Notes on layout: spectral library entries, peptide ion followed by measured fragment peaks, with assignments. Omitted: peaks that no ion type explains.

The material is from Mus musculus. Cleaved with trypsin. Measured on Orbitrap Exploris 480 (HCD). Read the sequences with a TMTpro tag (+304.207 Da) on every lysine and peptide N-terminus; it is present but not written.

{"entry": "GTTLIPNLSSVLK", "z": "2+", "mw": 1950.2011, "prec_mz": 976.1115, "msms": [[1274.803,47,"y9"],[1161.718,597,"y8"],[1143.707,49,"y8-H2O"],[1064.664,40,"y7"],[1001.593,57,"b7"],[950.623,73,"y6"],[837.539,153,"y5"],[790.501,848,"b5"],[762.506,138,"a5"],[750.506,118,"y4"],[677.417,1000,"b4"],[663.474,89,"y3"],[659.406,170,"b4-H2O"],[649.422,245,"a4"],[564.405,337,"y2"],[564.332,427,"b3"],[546.322,86,"b3-H2O"],[536.337,45,"a3"],[463.284,122,"b2"],[451.320,532,"y1"],[362.236,168,"b1"],[325.187,91,"internal IPN"],[305.214,164,"whole tag"],[212.103,88,"internal PN"]]}
Match confidence: 99%

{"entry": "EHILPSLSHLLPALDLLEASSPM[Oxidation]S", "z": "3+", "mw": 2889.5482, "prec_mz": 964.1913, "msms": [[1181.689,93,"b8"],[1163.678,83,"b8-H2O"],[971.062,240,"b15^2+"],[857.007,61,"b13^2+"],[797.486,508,"b4"],[772.962,352,"b11^2+"],[716.419,418,"b10^2+"],[684.402,276,"b3"],[659.877,309,"b9^2+"],[656.407,71,"a3"],[650.871,275,"b9-H2O^2+"],[591.348,107,"b8^2+"],[582.343,104,"b8-H2O^2+"],[571.317,232,"b2"],[510.293,112,"internal PALDL"],[437.170,88,"y4"],[434.257,156,"b1"],[397.209,254,"internal PALD"],[350.138,1000,"y3"],[332.128,90,"y3-H2O"],[305.214,188,"whole tag"],[286.140,223,"y3-CH4SO"],[253.086,234,"y2"],[245.096,379,"internal PM[Oxidation]"],[235.075,71,"y2-H2O"],[189.087,63,"y2-CH4SO"],[169.097,83,"internal PA"],[110.072,439,"imm. H"]]}
Match confidence: 99%

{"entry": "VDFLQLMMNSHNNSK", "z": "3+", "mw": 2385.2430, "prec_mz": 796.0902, "msms": [[1151.649,268,"b7"],[1020.609,455,"b6"],[990.532,144,"y6"],[907.525,1000,"b5"],[903.501,153,"y5"],[779.466,659,"b4"],[766.441,551,"y4"],[749.413,120,"y4-NH3"],[666.381,841,"b3"],[652.398,337,"y3"],[538.354,308,"y2"],[519.312,558,"b2"],[452.253,182,"y5^2+"],[451.321,724,"y1"],[404.283,229,"b1"],[305.215,573,"whole tag"],[225.099,145,"internal SH"],[120.081,398,"imm. F"],[110.072,783,"imm. H"],[104.054,123,"imm. M"],[101.072,134,"imm. Q"]]}
Match confidence: 98%

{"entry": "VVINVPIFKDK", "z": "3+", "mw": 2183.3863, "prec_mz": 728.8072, "msms": [[1355.858,399,"y6"],[1145.722,159,"y4"],[905.545,180,"internal PIFKD"],[829.550,611,"b5"],[801.554,76,"a5"],[790.517,80,"internal PIFK"],[730.481,1000,"b4"],[678.433,317,"y6^2+"],[616.438,451,"b3"],[573.365,78,"y4^2+"],[566.348,220,"y2"],[503.353,717,"b2"],[451.321,641,"y1"],[404.284,886,"b1"],[376.289,327,"a1"],[327.203,126,"internal VIN"],[305.215,447,"whole tag"],[228.135,102,"internal IN"],[120.081,316,"imm. F"]]}
Match confidence: 99%